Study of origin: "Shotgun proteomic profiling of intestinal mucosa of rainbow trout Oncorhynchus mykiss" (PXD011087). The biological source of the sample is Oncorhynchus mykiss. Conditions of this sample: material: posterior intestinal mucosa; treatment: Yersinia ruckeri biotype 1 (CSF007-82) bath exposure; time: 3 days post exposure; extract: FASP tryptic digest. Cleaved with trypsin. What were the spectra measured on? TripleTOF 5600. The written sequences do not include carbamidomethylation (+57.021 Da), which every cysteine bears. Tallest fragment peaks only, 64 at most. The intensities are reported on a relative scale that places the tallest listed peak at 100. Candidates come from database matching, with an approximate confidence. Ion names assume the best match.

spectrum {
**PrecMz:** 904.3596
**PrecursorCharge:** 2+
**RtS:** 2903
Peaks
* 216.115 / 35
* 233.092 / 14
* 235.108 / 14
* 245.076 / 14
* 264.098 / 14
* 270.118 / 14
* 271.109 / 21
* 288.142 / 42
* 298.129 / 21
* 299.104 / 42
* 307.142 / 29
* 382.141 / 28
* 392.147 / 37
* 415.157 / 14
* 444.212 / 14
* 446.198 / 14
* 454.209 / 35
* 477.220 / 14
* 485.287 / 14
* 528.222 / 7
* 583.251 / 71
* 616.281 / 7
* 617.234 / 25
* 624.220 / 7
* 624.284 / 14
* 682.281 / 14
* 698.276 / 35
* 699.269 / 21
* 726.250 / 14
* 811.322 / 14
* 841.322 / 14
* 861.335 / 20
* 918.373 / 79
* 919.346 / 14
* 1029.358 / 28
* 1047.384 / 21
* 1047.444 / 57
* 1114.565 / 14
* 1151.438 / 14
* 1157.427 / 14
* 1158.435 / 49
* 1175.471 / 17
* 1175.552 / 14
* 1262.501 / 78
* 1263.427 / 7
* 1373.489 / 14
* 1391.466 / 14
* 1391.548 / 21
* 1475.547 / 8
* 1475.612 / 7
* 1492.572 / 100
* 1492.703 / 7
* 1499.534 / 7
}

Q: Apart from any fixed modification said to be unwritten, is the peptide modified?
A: No, there is none to report.

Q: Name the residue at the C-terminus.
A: Lysine, i.e. K.

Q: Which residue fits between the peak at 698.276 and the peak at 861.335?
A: With a residue mass of 163.063, tyrosine (Y) matches the gap of 163.059.

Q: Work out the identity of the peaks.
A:
- internal DE, 245.08
- y2, 307.14
- y3, 454.21
- y4, 583.25
- y5, 698.28
- y13++, 811.32
- y6, 861.34
- y7, 918.37
- y8, 1047.38
- y9-NH3, 1158.44
- y9, 1175.47
- y10, 1262.50
- y11, 1391.55
- y12-NH3, 1475.55
- y12, 1492.57

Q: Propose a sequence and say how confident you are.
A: WETESQEGYDEFCK
Estimated probability: 0.99

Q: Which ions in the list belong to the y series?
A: y2, y3, y4, y5, y6, y7, y8, y9, y10, y11, y12 and y13.